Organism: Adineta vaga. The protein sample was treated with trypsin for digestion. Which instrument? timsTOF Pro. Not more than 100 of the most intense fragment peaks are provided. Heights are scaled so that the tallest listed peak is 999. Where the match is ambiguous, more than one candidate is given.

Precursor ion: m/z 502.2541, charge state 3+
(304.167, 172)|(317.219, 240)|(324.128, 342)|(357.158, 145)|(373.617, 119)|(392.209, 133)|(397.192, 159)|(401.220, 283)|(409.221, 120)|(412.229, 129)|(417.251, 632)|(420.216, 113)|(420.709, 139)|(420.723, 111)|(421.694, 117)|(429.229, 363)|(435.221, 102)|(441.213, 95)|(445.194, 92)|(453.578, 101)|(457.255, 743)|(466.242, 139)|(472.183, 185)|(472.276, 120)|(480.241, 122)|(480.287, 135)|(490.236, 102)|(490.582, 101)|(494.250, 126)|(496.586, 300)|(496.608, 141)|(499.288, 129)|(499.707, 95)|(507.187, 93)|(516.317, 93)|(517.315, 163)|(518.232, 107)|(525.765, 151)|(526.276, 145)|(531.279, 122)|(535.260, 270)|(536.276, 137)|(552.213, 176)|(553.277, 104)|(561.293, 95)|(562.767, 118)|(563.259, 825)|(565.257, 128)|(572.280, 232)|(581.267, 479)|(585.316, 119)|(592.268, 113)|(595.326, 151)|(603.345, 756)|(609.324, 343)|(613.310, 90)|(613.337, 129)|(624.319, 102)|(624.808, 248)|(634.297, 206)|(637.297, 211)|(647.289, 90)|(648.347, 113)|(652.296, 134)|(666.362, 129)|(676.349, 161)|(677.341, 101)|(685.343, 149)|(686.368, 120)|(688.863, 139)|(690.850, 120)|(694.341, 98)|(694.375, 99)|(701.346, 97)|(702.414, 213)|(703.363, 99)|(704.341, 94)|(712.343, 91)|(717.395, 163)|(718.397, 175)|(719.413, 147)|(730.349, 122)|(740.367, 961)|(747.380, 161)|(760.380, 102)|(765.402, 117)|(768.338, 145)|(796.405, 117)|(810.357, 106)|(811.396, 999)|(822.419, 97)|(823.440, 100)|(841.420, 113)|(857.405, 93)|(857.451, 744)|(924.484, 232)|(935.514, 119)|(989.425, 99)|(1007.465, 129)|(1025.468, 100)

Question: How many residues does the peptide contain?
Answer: Residues: 13.

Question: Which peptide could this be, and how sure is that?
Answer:
* EKGEHLAMEYGIK	99%

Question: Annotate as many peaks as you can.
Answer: 317.219 = y3, 480.287 = y4, 609.324 = y5, 740.367 = y6, 811.396 = y7, 924.484 = y8, 531.279 = y9²⁺, 624.319 = y11²⁺, 581.267 = b5, 694.341 = b6, 765.402 = b7, 1025.468 = b9, 397.192 = y7-H2O²⁺, 563.259 = b5-H2O, 676.349 = b6-H2O, 747.380 = b7-H2O, 1007.465 = b9-H2O, 553.277 = a5, 666.362 = a6, 496.586 = precursor-NH3³⁺, 324.128 = int(GEH)